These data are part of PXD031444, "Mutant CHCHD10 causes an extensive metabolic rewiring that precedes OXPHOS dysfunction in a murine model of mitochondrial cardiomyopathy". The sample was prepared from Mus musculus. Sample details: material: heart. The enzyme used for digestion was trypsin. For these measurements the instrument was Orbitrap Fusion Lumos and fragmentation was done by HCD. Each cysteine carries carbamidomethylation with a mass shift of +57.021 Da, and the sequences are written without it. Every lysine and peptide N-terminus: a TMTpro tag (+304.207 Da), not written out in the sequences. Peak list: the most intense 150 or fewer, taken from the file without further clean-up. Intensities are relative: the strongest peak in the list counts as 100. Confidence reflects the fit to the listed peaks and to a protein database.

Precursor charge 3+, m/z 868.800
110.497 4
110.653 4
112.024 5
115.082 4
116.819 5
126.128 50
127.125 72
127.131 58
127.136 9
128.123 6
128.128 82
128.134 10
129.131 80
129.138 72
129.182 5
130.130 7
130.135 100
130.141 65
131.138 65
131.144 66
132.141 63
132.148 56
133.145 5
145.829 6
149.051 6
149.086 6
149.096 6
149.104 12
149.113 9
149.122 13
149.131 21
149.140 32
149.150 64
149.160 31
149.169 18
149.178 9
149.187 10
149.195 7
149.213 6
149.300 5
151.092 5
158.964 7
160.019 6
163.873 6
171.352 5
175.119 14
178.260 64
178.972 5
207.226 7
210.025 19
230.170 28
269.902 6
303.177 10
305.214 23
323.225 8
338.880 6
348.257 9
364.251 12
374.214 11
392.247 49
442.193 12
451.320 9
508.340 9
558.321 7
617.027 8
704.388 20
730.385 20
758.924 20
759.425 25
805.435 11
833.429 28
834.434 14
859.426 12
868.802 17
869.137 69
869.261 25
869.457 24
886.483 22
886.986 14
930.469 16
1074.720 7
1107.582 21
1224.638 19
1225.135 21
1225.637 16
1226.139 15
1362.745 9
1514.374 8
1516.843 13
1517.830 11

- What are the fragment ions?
  175.119 y1, 374.214 y3, 730.385 y7, 859.426 y8, 1516.843 y12, 758.924 y12++, 886.483 y15++, 392.247 b1, 704.388 b4, 833.429 b5, 558.321 b3-H2O, 1107.582 b17-NH3++, 364.251 a1, 805.435 a5, 868.802 prec+++, 442.193 internal PSQE, 305.214 intact tag, 126.128 reporter ion, 127.125 reporter ion, 127.131 reporter ion, 127.136 reporter ion, 128.123 reporter ion, 128.128 reporter ion, 128.134 reporter ion, 129.131 reporter ion, 129.138 reporter ion, 130.130 reporter ion, 130.135 reporter ion, 130.141 reporter ion, 131.138 reporter ion, 131.144 reporter ion, 132.141 reporter ion, 132.148 reporter ion, 133.145 reporter ion, 759.425 y12++ iso1, 834.434 b5 iso1, 886.986 y15++ iso1

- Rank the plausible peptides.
  SPSQEPSAPGKAEAVGEQAR
Match probability: 99%

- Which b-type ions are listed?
  b1, b4 and b5.